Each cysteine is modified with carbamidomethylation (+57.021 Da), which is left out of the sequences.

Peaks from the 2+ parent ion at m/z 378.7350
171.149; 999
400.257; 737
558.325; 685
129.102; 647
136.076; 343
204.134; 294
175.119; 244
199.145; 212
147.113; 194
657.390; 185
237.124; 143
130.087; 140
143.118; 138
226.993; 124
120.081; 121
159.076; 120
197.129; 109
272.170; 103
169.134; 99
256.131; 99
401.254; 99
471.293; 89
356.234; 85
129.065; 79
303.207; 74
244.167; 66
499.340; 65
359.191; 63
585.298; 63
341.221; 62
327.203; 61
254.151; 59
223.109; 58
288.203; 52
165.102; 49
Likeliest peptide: VVSAPVGK
Reliability: 0.99
Theoretical neutral mass: 755.4541 Da
Precursor mass error: +1.7 ppm
Explained intensity: 70%
Protein match: Origin recognition complex subunit 2 (ORC2, Q13416)
Species: Homo sapiens
Neutral mass: 755.455 Da
Assignments: 129.102 = y1-H2O, 130.087 = y1-NH3, 147.113 = y1, 159.076 = int(SA), 169.134 = int(PV-CO), 171.149 = a2, 197.129 = int(PV), 199.145 = b2, 204.134 = y2, 254.151 = int(PVG), 256.131 = int(SAP), 303.207 = y3, 400.257 = y4, 471.293 = y5, 558.325 = y6, 657.390 = y7

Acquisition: The sample under study is from Homo sapiens. Cleavage enzyme: trypsin. Acquisition details: instrument Orbitrap Exploris 480, fragmentation HCD.